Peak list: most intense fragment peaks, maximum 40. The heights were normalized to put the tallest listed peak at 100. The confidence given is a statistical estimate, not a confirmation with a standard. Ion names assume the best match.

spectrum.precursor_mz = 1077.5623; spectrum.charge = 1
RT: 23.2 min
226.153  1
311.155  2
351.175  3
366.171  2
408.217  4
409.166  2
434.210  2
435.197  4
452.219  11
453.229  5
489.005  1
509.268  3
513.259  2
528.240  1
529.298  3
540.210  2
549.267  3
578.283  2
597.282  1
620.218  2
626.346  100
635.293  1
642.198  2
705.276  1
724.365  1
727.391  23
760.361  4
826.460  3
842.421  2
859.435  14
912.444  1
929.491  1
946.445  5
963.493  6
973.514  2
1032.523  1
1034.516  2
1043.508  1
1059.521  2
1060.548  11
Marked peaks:
m/z 529.298: y5
m/z 626.346: y6
m/z 727.391: y7
m/z 826.460: y8
m/z 351.175: b3
m/z 452.219: b4
m/z 549.267: b5
m/z 760.361: b7
m/z 859.435: b8
m/z 946.445: b9
m/z 842.421: b8-NH3
m/z 1060.548: prec-NH3
m/z 408.217: int. PPNV
m/z 453.229: b4 isotope
Peptide candidates:
1. NHVTPPNVSL: secure, 99%
Mods: none | Monoisotopic mass: 1076.5615 Da | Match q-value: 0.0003 | Source protein: Transcription factor JunB (JUNB, P17275) | Neutral mass: 1076.555 Da | Order taken from the database: N1-H2, P6-N7

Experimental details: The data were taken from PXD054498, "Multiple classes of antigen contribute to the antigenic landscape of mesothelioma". Species of origin: Homo sapiens. Measurement was carried out with no protease digestion. MS used: Bruker Daltonics timsTOF series.